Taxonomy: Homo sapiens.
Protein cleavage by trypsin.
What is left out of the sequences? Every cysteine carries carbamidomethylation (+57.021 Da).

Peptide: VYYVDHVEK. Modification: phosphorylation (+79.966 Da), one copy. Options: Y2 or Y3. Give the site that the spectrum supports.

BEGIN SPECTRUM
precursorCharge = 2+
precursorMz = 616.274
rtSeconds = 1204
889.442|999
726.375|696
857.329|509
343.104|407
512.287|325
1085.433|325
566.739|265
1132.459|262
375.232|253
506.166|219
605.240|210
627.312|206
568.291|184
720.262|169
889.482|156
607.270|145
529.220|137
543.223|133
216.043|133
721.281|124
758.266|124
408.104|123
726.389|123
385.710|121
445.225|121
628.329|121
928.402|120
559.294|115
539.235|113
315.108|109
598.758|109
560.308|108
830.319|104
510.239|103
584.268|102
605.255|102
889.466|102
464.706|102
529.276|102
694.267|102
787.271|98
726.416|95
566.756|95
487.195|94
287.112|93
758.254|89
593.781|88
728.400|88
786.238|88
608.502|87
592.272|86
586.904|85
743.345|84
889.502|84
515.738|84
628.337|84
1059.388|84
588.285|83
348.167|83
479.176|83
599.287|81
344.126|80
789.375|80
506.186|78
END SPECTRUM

Position of the modification: Y2. Written out: VY[+79.9663]YVDHVEK. Evidence: b2 at 343.104, y7²⁺ at 445.225 and y7 at 889.442. Fits Y2. Does not fit Y3.

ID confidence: high, 99%
Fragment matches:
  512.287 y4
  627.312 y5
  726.375 y6
  889.442 y7
  445.225 y7²⁺
  1132.459 y8
  566.739 y8²⁺
  343.104 b2
  506.166 b3
  605.240 b4
  720.262 b5
  857.329 b6
  1085.433 b8
  543.223 b8²⁺
  315.108 a2
  607.270 parent-H2O²⁺
  216.043 imm Y(ph)